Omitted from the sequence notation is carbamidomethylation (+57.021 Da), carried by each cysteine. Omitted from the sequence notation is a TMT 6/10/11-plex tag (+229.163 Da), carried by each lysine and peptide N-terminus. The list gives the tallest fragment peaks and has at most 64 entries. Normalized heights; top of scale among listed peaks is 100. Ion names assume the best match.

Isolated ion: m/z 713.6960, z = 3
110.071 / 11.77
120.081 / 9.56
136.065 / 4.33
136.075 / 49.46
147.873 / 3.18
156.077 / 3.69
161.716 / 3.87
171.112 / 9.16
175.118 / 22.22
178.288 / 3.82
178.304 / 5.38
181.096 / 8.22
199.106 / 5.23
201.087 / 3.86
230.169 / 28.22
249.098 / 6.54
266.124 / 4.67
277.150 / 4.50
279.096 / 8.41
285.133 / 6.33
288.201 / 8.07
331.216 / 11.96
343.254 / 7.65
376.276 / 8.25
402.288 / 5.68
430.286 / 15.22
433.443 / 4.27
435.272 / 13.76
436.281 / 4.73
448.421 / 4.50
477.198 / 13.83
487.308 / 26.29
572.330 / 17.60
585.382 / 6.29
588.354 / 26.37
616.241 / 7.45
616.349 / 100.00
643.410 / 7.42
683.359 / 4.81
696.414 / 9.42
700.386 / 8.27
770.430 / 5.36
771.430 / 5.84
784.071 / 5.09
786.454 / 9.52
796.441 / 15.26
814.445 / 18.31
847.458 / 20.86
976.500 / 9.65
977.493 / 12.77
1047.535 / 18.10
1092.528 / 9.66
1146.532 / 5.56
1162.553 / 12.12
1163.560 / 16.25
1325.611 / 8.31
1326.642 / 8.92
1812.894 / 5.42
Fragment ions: Imm-H 110.071, Imm-F 120.081, Imm-Y 136.075, internal-PT-CO 171.112, y1 175.118, internal-PT-H2O 181.096, internal-PT 199.106, internal-AE 201.087, tag ion 230.169, internal-QH 266.124, internal-YD 279.096, internal-HF 285.133, y2 288.201, b1 331.216, a2 402.288, b2 430.286, y3 435.272, internal-PTYD 477.198, b3 487.308, y4 572.330, a4 588.354, b4 616.349, y5-NH3 683.359, y5 700.386, a6 786.454, b6-H2O 796.441, b6 814.445, y6 847.458, y7 976.500, y8 1047.535, b8 1092.528, y9 1162.553, b9 1163.560, y10 1325.611
First choice: TVGEPTYDAEFQHFLR, probability 0.99
Mass error: +1.2 ppm
Matched intensity: 79%
Bond coverage: 14 of 15
Measured neutral mass: 2138.066 Da

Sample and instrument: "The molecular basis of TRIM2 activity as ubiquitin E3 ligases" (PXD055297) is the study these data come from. The study covers Homo sapiens and Mus musculus. The study identifies ubiquitination substrates of the E3 ligase TRIM2 with ubiquitin-specific proximity labelling and TMT proteomics in transfected HEK293-T cells, maps TMEM106B ubiquitination sites and interactors, and profiles the full proteome of wild type versus TRIM2/TRIM3 double knockout mouse stem cell-derived neurons. Sample details: method: TMT isobaric labelling, high pH reversed-phase fractionation, nanoLC-MS/MS DDA; fraction: fraction 10. The digest was prepared with trypsin. Fragmented using HCD.